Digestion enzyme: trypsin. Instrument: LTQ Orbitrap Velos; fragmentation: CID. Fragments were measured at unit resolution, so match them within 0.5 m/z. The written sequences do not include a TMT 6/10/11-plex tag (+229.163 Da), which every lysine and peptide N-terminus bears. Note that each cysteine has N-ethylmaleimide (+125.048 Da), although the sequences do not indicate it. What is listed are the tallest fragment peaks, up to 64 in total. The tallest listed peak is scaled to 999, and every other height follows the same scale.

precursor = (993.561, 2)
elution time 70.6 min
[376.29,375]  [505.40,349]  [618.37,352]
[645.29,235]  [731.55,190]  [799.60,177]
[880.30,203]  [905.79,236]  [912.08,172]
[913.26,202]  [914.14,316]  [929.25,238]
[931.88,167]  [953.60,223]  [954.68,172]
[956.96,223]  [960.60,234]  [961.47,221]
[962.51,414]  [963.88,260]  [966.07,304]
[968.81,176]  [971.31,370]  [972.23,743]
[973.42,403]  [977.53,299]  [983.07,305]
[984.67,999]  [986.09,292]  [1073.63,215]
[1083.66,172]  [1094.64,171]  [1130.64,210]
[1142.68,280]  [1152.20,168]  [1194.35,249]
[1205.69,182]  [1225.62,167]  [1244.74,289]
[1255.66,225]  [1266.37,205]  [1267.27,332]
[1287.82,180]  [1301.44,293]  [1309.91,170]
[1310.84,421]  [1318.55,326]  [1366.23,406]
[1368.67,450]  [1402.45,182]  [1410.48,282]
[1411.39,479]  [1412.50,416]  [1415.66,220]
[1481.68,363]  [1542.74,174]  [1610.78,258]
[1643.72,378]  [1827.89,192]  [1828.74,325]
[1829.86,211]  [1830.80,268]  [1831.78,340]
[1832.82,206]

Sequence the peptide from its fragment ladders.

Precursor: m/z 993.561; charge: 2+; neutral mass: 1985.107 Da.

In the y series, reading runs from the C-terminus and begins at water plus a proton (19.018):
y1 376.29: +357.27 = K(+229.16)
y2 505.40: +129.11 = E
y3 618.37: +112.97 = L/I
y4 731.55: +113.18 = L/I
y? 1073.63: +342.08 = a gap that may be C(+125.05) + N, or R + W (this step gives no order)
y? 1130.64: +57.01 = G
y? 1244.74: +114.10 = possibly N, or G + G
y? 1415.66: +170.92 = a gap that may be G + N (this step gives no order)
y? 1643.72: +228.06 = C(+125.05)
Delta (MH+ - last y): 342.39 = L/I with the terminal +229.16

b series read N-terminus first; origin at a proton (1.007):
b? 799.60: +798.59 = an unresolved gap
b? 913.26: +113.66 = possibly N, or G + G
b? 1142.68: +229.42 = a gap that may be D + N, or Q + T (this step gives no order)
b? 1255.66: +112.98 = L/I
b? 1368.67: +113.01 = L/I
b? 1481.68: +113.01 = L/I
b? 1610.78: +129.10 = E
Mass difference, last b ion to MH+ minus H2O: 357.32 = K(+229.16)

Joining the ladders at b 799.60 and y 1244.74: 57.22 = G
Joining the ladders at b 799.60 and y 1130.64: 56.88 = G

Partial sequence: LC(170.92 Da)GGG(229.42 Da)LLLEK. Any L could be I.

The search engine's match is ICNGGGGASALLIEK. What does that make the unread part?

Gap 170.92 -> NG (171.064)
Gap 229.42 -> ASA (229.106)
Calculated mass 1985.102 Da; observed 1985.107 Da.

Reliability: confident
Fragment ions: 376.29: y1, 505.40: y2, 618.37: y3, 731.55: y4, 799.60: b5, 913.26: b7, 984.67: p-H2O^2, 1073.63: y8, 1130.64: y9, 1142.68: b10, 1244.74: y11, 1255.66: b11, 1368.67: b12, 1415.66: y13, 1481.68: b13, 1610.78: b14, 1643.72: y14